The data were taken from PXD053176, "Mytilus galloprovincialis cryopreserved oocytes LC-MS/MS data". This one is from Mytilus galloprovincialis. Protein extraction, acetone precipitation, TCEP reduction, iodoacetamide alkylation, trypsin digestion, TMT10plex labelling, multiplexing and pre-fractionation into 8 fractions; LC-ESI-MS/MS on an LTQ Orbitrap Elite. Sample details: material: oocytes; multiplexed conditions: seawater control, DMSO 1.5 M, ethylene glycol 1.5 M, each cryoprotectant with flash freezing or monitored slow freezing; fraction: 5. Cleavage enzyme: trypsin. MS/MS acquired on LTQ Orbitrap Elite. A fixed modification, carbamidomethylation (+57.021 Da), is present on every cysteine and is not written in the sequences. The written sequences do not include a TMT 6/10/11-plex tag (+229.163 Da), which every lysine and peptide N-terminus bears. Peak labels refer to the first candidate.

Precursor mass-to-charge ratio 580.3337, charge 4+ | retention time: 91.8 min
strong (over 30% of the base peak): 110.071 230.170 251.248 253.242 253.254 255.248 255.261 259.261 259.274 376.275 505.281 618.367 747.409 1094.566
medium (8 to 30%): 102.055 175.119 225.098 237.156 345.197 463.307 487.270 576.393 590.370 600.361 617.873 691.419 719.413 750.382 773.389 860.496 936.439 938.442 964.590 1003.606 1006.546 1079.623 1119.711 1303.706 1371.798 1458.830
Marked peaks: 102.06 E immonium; 110.07 H immonium; 230.17 intact tag; 376.28 y1; 487.27 b3-H2O; 505.28 b3; 576.39 y3; 590.37 a4; 617.87 y7++; 618.37 b4; 691.42 y4; 719.41 a5; 747.41 b5; 860.50 b6; 1119.71 y6; 1371.80 y8; 1458.83 y9
Peptide candidates:
1. TSSLEISHDAKDSLK (prob. 0.98)
Modified residues: only the fixed ones | Monoisotopic mass: 2317.3098 Da | Cleavages seen: 10 of 14 | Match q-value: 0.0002 | Protein: Uncharacterized protein (MGAL_10B061816, A0A8B6HNF3) | Neutral mass: 2317.306 Da